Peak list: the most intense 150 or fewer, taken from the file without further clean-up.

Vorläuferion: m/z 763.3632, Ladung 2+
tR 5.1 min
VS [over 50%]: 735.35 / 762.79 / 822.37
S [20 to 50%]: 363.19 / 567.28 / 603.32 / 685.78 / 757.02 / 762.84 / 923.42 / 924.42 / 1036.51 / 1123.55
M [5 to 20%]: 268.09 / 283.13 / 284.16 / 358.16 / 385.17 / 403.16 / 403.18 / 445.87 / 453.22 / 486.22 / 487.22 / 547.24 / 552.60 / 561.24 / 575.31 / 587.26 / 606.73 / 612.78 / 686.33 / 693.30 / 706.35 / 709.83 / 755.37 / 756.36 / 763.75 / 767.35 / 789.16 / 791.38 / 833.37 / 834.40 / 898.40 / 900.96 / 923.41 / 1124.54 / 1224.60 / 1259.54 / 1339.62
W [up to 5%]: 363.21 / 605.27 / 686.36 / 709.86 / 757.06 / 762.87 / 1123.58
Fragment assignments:
- 363.19: y3 +ESK
- 735.35: y7
- 822.37: y8 +S
- 923.42: y9 +T
- 1036.51: y10 +L
- 1123.55: y11 +S
- 1224.60: y12 +T
- 1339.62: y13 +D
- 403.18: b4
- 791.38: b8
- 453.22: y9-18(2+)
- 385.17: b4-18
- 686.33: b7-18
- 924.42: y9 13C
Match: VSDTSLTSPSTSESK
Conf.: firm
Other candidates: none found
Elemental formula: C61H104N16O29
Calculated monoisotopic mass: 1524.7155 Da
Precursor error: -2.4 ppm
Backbone bonds with an ion: 8 of 14
Protein match: Axonemal dynein light chain domain-containing protein 1 (Axdnd1, Q3UZ57)
Residues: 6-20
Observed mass: 1524.712 Da

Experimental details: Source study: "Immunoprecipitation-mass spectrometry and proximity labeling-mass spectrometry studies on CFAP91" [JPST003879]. The biological source of the sample is Mus musculus. The sample: method: nanoLC-MS/MS, timsTOF Pro. Cleaved with trypsin.